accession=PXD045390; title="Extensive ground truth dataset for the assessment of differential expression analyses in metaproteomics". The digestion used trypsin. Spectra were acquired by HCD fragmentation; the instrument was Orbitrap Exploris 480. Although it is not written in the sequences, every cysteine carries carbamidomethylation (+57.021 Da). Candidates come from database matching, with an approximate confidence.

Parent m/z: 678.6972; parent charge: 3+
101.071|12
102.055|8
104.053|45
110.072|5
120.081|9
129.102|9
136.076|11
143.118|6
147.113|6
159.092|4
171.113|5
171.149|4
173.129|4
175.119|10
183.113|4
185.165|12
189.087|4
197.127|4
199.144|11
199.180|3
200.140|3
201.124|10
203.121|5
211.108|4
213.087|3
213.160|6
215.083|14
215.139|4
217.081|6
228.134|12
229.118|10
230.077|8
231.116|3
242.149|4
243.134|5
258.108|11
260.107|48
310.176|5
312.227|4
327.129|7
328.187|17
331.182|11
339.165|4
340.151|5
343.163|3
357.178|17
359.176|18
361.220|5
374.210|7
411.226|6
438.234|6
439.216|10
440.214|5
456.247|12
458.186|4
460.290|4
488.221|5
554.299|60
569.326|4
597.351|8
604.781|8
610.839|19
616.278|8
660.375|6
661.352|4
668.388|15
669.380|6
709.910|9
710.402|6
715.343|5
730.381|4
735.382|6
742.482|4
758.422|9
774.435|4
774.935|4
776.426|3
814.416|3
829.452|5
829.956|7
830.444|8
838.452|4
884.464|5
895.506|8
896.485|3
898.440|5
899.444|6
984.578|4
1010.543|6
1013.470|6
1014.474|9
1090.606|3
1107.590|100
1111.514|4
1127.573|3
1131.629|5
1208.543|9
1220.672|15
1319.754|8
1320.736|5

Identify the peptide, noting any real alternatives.
1. GAMVQEVVIPDNIAHVVSR (confidence 0.99)

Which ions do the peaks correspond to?
1107.59 is y10; 554.30 is y10^2; 260.11 is b3; 104.05 is imm M; 610.84 is y11^2; 359.18 is b4; 357.18 is internal-VQE; 328.19 is internal-EVV; 668.39 is y6; 1220.67 is y11; 101.07 is a2; 456.25 is internal-VQEV; 185.17 is internal-VI-CO; 228.13 is internal-VQ; 258.11 is internal-QE; 199.14 is internal-VV; 331.18 is a4; 229.12 is internal-EV; 175.12 is y1; 201.12 is internal-EV-CO; 709.91 is y13^2; 102.06 is imm E; 230.08 is internal-DN; 597.35 is y5; 895.51 is y8; 616.28 is b6; 1319.75 is y12; 327.13 is internal-PDN; 829.96 is y15-NH3^2; 660.38 is y12^2; 213.16 is internal-VI; 1010.54 is y9; 440.21 is internal-IPDN; 110.07 is imm H; 715.34 is b7; 361.22 is y3; 203.12 is internal-MV-CO; 310.18 is internal-EVV-H2O; 829.45 is y15-H2O^2; 488.22 is internal-MVQE; 838.45 is y15^2; 774.94 is y14^2 M+1; 339.17 is internal-VQE-H2O; 171.15 is internal-VV-CO; 460.29 is y4; 211.11 is internal-EV-H2O; 312.23 is internal-VVI; 774.44 is y14^2; 213.09 is internal-PD; 231.12 is internal-MV; 814.42 is b8; 343.16 is internal-DNI; 200.14 is internal-VQ-CO

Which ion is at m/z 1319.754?
Peak m/z 1319.754 -> y12: the last 12 residues (VIPDNIAHVVSR), charge 1+.

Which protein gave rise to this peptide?
Chaperone protein ClpB (clpB, Q1MBB5, Rhizobium johnstonii), residues 525 to 543 (shared; other genes: 1).

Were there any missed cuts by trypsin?
It has none.